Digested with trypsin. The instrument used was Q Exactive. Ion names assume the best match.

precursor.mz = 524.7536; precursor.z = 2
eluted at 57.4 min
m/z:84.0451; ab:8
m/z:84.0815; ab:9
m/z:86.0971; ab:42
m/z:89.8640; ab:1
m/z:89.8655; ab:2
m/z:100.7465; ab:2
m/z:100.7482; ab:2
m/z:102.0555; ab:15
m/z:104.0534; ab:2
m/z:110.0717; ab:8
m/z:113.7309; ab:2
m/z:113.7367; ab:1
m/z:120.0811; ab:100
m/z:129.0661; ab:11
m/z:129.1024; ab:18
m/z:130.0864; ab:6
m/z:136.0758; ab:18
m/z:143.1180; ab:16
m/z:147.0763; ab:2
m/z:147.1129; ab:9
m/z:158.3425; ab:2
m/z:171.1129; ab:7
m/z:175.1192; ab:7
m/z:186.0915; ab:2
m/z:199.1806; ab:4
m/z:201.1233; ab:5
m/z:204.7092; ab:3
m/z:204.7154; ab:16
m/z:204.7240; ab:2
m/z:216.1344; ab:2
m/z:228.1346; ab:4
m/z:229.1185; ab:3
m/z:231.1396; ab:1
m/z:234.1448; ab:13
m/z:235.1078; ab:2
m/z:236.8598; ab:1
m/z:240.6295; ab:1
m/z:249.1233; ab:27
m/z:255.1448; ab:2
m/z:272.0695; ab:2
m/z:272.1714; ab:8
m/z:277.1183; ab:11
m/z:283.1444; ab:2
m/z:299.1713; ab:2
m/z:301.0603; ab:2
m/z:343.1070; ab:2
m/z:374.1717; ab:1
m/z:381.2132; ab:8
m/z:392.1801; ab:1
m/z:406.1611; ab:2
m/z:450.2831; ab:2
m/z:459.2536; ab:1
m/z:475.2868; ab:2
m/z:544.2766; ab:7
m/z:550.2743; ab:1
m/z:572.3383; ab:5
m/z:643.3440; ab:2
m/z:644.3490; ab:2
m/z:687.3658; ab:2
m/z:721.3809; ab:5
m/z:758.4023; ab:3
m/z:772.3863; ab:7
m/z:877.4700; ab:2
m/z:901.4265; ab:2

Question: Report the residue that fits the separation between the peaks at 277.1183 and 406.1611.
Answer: The residue matching the gap of 129.0428 is glutamate (E), residue mass 129.0426.

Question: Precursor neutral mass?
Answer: 1047.493 Da, i.e. (m/z − 1.00728) × 2.

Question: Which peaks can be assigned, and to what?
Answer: 84.05 imm E-H2O, 84.08 imm K-NH3, 102.06 imm E, 120.08 imm F, 129.10 y1-H2O, 130.09 y1-NH3, 136.08 imm Y, 147.11 y1, 201.12 internal-EV-CO, 216.13 y2-H2O, 229.12 internal-EV, 234.14 y2, 235.11 internal-FS, 249.12 a2, 277.12 b2, 374.17 internal-EVY-H2O, 381.21 y3, 392.18 internal-EVY, 406.16 b3, 544.28 y4, 643.34 y5, 772.39 y6, 901.43 y7

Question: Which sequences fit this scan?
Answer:
#1 FEEVYFSK - 0.99

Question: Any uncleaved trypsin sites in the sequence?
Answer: Count: 0.

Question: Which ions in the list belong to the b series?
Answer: b2 and b3.